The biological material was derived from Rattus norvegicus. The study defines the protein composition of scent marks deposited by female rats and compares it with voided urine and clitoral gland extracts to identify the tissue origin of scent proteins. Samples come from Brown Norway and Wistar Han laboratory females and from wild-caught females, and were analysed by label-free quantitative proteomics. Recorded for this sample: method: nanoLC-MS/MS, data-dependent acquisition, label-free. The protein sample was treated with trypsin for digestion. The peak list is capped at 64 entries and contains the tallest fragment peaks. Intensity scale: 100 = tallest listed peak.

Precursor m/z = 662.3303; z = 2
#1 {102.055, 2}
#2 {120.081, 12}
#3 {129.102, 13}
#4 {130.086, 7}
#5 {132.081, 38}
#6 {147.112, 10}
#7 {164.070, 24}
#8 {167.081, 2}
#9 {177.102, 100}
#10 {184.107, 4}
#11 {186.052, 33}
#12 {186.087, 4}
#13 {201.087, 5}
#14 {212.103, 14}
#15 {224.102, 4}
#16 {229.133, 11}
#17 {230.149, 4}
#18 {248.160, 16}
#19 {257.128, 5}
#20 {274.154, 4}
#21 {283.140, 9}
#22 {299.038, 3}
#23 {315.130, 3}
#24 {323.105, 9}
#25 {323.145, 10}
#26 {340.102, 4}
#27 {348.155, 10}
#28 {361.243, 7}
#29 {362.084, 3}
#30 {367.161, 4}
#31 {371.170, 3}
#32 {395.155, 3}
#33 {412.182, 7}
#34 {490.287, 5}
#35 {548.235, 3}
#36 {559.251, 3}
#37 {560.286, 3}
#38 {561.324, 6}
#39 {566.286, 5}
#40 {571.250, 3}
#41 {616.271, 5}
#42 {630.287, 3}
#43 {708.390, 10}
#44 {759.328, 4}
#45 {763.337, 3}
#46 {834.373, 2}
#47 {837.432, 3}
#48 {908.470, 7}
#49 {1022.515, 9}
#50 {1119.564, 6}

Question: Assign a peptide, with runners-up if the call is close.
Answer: [+57.0215]-FPNAEFAEITK, probability 0.90

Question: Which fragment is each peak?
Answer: 147.11 = y1+, 248.16 = y2+, 361.24 = y3+, 490.29 = y4+, 561.32 = y5+, 708.39 = y6+, 837.43 = y7+, 908.47 = y8+, 1022.52 = y9+, 1119.56 = y10+, 560.29 = y10++, 616.27 = b5+, 763.34 = b6+, 834.37 = b7+, 129.10 = y1-H2O+, 130.09 = y1-NH3+, 230.15 = y2-H2O+, 177.10 = a1+, 274.15 = a2+, 184.11 = int. PN-CO, 186.09 = int. NA, 201.09 = int. AE, 212.10 = int. PN, 283.14 = int. PNA, 315.13 = int. NAE, 348.16 = int. AEF, 412.18 = int. PNAE, 559.25 = int. PNAEF, 630.29 = int. PNAEFA, 102.06 = imm E, 120.08 = imm F

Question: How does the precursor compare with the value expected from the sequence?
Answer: From the calculated m/z, 662.3326, an error of -3.5 ppm follows.

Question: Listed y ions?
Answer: y1, y2, y3, y4, y5, y6, y7, y8, y9 and y10.

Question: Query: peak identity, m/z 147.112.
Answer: m/z 147.112 corresponds to y1+, i.e. the last residue (K), charge 1+.